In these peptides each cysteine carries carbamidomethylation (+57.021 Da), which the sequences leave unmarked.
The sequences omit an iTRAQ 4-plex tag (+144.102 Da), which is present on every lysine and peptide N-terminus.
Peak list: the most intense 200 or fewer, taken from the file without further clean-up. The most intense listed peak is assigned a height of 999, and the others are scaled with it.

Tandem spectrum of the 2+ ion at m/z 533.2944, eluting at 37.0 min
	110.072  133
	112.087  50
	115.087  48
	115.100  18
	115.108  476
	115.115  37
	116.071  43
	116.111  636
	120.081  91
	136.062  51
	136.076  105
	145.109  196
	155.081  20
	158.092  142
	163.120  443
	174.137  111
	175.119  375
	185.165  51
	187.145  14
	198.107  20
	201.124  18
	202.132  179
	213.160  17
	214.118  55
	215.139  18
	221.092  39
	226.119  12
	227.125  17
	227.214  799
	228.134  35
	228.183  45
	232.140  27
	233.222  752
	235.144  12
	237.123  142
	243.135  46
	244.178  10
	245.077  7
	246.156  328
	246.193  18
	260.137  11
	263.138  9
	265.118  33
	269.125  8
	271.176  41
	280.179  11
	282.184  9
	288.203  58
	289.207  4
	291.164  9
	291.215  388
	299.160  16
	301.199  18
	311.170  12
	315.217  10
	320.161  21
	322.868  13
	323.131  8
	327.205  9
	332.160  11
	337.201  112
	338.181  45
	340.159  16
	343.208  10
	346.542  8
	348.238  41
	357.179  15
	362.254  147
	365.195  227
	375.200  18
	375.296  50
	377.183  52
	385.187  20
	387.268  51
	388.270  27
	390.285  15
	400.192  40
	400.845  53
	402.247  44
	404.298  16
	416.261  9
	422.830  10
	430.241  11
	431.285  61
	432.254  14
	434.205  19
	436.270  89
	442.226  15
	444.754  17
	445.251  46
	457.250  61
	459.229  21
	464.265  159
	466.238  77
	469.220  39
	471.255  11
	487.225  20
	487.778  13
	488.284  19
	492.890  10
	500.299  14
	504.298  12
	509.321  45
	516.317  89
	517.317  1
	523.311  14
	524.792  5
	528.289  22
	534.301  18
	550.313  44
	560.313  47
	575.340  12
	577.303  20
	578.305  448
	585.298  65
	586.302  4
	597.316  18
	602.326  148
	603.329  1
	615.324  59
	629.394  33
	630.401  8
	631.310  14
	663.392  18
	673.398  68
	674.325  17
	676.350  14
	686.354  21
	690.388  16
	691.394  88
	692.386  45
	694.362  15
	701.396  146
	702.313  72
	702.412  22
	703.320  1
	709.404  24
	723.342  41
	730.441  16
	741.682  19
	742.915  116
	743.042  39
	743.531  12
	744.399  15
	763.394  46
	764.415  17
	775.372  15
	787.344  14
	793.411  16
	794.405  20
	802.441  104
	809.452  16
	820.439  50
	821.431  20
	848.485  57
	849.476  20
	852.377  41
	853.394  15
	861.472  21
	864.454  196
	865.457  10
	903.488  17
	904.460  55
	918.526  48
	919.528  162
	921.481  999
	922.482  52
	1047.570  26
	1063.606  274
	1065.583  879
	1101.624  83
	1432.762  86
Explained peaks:
1065.583	prec
116.111	reporter
115.108	reporter
578.305	b4
175.119	y1
246.156	y2
365.195	b2
864.454	y7
145.109	cleaved tag
202.132	b1
464.265	b3
602.326	y5
701.396	y6
158.092	y1-17
337.201	a2
174.137	a1
136.076	immonium Y
436.270	a3
691.394	b5
585.298	y5-17
377.183	YVN internal
820.439	b6
112.087	immonium R-17
550.313	a4
115.115	reporter
488.284	y4
375.200	y3
663.392	a5
357.179	NIE internal
471.255	y4-17
865.457	y7 M+1
327.205	VNI internal
586.302	y5-17 M+1
603.329	y5 M+1
Assignment: GYVNIEAR - 0.99
Modifications: only the fixed ones | Theoretical neutral mass: 1064.5736 Da | Mass error: +0.6 ppm | Intensity explained: 41% | Bonds covered: 7 of 7 | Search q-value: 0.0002 | Stretches of unproven order: none

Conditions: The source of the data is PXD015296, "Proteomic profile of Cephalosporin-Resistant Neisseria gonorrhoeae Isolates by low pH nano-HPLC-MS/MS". Sample source (organism): Neisseria gonorrhoeae. Cells grown 20 h on GC agar, lysed in urea/SDS with sonication, reduced, alkylated, acetone-precipitated, trypsin-digested, iTRAQ 4plex labelled and pooled; high-pH RP fractionation into 12 fractions; nano-LC C18 on Q Exactive. Recorded for this sample: material: cells; medium: GC agar; time: 20 h growth; extract: whole-cell lysate, tryptic peptides; itraq channels: reference strain ATCC 49226 (114) and three cephalosporin-resistant clinical isolates (115, 116, 117). The sample was digested using trypsin. Data acquired on Q Exactive.